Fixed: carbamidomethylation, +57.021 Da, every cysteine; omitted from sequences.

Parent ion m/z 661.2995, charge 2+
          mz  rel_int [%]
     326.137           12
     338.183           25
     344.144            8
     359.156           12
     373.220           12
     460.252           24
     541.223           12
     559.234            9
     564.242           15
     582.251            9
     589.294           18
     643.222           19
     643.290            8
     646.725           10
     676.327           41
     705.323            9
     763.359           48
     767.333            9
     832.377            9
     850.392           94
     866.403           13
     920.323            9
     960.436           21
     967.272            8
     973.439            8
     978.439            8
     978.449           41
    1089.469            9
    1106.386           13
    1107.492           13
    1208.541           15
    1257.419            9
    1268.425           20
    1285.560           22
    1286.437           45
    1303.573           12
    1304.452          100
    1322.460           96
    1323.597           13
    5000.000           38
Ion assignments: 373.220: y3, 460.252: y4, 589.294: y5, 676.327: y6, 763.359: y7, 850.392: y8, 978.449: y9, 1107.492: y10, 1208.541: y11, 344.144: b3, 559.234: b5, 832.377: y8-H2O, 960.436: y9-H2O, 326.137: b3-H2O, 541.223: b5-H2O, 359.156: TEQ internal
Proposed sequence: (ac)-ATEQSSSESPTR
Reliability: 0.99
PTMs: acetylation on the N-terminus
Monoisotopic mass: 1320.5794 Da
Precursor mass error: +3.9 ppm
Matched intensity: 42%
Cleavages seen: 9 of 11
Measured neutral mass: 1320.584 Da
Order not fixed by the main ion series: P10-R12

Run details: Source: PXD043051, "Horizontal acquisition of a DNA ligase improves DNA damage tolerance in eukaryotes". The biological source of the sample is Adineta vaga. Bdelloid rotifer Adineta vaga was exposed to X-ray radiation and its soluble proteome was compared with non-irradiated animals at several times after irradiation. The aim was to find proteins induced by ionizing radiation, such as a horizontally acquired DNA ligase. Conditions of this sample: material: whole animal soluble protein extract. Protease: trypsin. Instrument for these spectra: timsTOF Pro.